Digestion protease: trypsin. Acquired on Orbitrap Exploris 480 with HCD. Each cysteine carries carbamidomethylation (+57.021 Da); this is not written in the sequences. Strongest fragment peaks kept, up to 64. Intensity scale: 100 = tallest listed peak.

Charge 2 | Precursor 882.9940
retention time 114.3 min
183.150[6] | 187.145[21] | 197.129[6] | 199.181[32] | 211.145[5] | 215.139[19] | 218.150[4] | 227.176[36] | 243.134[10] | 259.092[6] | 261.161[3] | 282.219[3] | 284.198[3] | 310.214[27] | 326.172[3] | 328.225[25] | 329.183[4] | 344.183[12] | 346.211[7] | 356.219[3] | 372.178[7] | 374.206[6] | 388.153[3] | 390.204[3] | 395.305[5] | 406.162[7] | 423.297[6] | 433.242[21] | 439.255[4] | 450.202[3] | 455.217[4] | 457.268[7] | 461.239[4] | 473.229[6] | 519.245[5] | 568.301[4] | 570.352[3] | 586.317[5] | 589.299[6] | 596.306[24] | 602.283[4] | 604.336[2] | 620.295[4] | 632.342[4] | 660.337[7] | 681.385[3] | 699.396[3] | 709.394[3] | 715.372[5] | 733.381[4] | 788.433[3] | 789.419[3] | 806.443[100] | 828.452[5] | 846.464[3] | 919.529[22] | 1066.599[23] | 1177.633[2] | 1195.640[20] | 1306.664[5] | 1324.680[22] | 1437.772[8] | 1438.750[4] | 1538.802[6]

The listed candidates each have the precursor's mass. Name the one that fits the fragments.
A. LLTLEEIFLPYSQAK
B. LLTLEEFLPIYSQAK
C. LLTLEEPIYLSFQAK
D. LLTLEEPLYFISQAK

Selected: B, LLTLEEFLPIYSQAK. Totals of matched b and y ions: 14 for A, 16 for B, 11 for C and 12 for D.

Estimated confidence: 0.99
Peak annotations:
183.15,int(LP-28)
187.15,int(LT-28)
197.13,int(LT-18)
199.18,a2
211.15,int(LP)
215.14,int(LT)
218.15,y2
227.18,b2
243.13,int(LE)
259.09,int(EE)
261.16,int(FL)
310.21,b3-18
326.17,int(TLE-18)
328.23,b3
329.18,y3-17
344.18,int(TLE)
346.21,y3
372.18,int(LEE)
374.21,int(PIY)
388.15,int(EEF-18)
390.20,int(EFL)
406.16,int(EEF)
423.30,b4-18
433.24,y4
450.20,int(YSQA)
457.27,int(LTLE)
461.24,int(PIYS)
473.23,int(TLEE)
519.25,int(LEEF)
570.35,b5
589.30,int(PIYSQ)
596.31,y5
660.34,int(PIYSQA)
681.39,b6-18
699.40,b6
709.39,y6
788.43,y7-18
789.42,y7-17
806.44,y7
828.45,b7-18
846.46,b7
919.53,y8
1066.60,y9
1177.63,y10-18
1195.64,y10
1306.66,y11-18
1324.68,y11
1437.77,y12